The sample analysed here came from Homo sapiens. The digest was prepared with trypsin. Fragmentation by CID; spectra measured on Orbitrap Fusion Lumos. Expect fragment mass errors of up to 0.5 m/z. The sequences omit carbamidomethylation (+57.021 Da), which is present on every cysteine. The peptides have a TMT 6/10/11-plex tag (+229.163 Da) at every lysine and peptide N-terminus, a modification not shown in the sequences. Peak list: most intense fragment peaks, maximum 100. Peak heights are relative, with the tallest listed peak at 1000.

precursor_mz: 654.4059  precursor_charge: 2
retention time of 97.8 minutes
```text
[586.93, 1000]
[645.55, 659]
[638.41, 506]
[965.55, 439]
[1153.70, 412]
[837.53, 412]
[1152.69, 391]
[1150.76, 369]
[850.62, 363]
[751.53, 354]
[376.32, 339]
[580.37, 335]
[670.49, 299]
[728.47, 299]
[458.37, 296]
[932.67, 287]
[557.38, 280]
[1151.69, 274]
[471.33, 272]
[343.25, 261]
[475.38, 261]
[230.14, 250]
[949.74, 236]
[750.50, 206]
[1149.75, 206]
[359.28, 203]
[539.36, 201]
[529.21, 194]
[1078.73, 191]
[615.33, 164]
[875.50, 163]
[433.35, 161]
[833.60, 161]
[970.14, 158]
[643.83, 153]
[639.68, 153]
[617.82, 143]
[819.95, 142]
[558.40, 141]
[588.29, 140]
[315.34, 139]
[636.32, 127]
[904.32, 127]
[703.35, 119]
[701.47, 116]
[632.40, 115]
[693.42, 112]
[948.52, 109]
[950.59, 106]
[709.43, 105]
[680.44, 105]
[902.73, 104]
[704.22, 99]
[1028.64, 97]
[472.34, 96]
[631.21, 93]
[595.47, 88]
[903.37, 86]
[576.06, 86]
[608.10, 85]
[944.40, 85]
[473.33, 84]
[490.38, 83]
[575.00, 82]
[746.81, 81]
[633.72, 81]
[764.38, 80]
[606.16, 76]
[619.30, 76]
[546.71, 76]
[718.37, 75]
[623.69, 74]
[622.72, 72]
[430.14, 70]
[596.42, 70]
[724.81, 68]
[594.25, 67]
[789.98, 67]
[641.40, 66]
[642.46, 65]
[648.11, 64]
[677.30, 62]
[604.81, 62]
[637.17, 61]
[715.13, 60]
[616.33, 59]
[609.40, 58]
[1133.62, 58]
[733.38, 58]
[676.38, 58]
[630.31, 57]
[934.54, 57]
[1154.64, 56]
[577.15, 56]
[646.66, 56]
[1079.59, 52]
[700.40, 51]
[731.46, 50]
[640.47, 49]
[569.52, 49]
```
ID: IQSGIFGK - near certain
Calculated monoisotopic mass: 1306.8015 Da | Matched intensity: 31% | Measured neutral mass: 1306.797 Da | Residues whose order the peaks leave open: none
Assigned peaks: 376.32: y1 | 433.35: y2 | 580.37: y3 | 693.42: y4 | 750.50: y5 | 837.53: y6 | 965.55: y7 | 343.25: b1 | 471.33: b2 | 558.40: b3 | 615.33: b4 | 728.47: b5 | 875.50: b6 | 932.67: b7 | 359.28: y1-NH3 | 676.38: y4-NH3 | 733.38: y5-NH3 | 948.52: y7-NH3 | 315.34: a1 | 645.55: prec-H2O++ | 472.34: b2 isotope | 616.33: b4 isotope